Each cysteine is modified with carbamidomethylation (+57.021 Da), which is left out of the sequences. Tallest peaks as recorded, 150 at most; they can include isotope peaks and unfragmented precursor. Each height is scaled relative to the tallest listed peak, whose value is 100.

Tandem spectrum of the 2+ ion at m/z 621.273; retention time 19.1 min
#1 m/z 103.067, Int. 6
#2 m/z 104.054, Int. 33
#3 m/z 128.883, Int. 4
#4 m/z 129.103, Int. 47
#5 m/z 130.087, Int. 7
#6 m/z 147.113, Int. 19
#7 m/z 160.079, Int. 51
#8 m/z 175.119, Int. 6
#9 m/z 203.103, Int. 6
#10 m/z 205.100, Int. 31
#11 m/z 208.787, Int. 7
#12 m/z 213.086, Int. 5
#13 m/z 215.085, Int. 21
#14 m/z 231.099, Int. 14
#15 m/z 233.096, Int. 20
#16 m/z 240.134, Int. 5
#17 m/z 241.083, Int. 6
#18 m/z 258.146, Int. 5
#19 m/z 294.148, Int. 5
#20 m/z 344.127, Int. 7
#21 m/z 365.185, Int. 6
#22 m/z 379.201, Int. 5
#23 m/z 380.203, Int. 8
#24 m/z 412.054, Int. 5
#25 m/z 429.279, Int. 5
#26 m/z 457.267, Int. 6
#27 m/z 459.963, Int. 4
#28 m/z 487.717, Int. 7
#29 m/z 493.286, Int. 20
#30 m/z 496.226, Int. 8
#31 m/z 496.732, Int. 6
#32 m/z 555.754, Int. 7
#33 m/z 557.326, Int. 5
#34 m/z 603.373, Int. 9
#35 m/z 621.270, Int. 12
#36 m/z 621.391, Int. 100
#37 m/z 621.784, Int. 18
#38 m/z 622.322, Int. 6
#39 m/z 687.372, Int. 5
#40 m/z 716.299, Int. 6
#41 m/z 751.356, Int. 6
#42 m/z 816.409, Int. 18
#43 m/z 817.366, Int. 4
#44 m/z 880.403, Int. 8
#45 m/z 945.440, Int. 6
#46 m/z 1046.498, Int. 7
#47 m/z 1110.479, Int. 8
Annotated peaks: 147.11 [y1 +K] | 294.15 [y2 +M[Oxidation]] | 365.19 [y3 +A] | 493.29 [y4 +K] | 751.36 [y6 +EE] | 880.40 [y7 +E] | 555.75 [y9(2+) +TE] | 233.10 [b2 +MT] | 129.10 [y1-18] | 130.09 [y1-17] | 429.28 [y4-64] | 687.37 [y6-64] | 816.41 [y7-64] | 496.23 [y8-18(2+)] | 1046.50 [y9-64] | 215.09 [b2-18] | 344.13 [b3-18] | 205.10 [a2] | 621.27 [precursor(2+)] | 203.10 [int. TE-28] | 213.09 [int. TE-18] | 231.10 [int. TE] | 240.13 [int. EK-18] | 258.15 [int. EK] | 104.05 [immonium M]
Suggested sequence: MTEEEEKAM[Oxidation]K
Certainty: 0.99
Other possibilities: n/a
Modified residues: oxidation on M9
Intensity explained: 54%
Protein: Sodium/glucose cotransporter 1 (SLC5A1, P13866)
Position in protein: 620-629
Measured neutral mass: 1240.531 Da

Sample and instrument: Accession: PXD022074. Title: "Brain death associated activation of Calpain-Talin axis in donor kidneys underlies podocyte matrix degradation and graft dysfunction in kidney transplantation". Sample organism: Homo sapiens. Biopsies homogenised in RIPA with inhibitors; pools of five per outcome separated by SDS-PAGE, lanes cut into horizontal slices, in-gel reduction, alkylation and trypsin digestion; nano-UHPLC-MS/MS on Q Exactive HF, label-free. Recorded for this sample: run type: fraction series; material: kidney cortex biopsy, pooled; fraction: gel slice 10. The protein sample was treated with trypsin for digestion. Mass spectrometer: Q Exactive HF.